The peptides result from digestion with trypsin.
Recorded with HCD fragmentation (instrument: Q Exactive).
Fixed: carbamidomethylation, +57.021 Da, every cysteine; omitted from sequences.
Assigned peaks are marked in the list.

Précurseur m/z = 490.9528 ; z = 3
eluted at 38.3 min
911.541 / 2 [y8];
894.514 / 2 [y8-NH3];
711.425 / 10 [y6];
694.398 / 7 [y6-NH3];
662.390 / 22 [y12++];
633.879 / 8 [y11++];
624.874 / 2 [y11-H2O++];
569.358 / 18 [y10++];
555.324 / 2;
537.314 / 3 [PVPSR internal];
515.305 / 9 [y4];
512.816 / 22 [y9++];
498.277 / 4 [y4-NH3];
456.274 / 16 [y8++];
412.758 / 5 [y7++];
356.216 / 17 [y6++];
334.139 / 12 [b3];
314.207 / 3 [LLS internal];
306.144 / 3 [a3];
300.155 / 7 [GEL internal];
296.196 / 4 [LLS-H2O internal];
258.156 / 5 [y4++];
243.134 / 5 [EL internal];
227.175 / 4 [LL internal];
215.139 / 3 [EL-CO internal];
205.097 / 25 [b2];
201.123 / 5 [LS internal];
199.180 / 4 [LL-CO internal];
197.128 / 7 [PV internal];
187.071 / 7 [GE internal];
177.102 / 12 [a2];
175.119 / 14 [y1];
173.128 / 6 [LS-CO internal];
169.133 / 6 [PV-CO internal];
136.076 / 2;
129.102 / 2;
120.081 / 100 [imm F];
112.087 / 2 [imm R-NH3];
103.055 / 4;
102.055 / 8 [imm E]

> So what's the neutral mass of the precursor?
1469.837 Da [(m/z − 1.00728) × 3].

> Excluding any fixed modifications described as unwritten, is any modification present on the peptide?
None.

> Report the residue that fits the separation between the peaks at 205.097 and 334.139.
With a residue mass of 129.043, glutamate (E) matches the gap of 129.042.

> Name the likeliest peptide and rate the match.
FGELLSLPVPSRR (very strong)

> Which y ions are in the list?
y1, y4, y6, y7, y8, y9, y10, y11 and y12.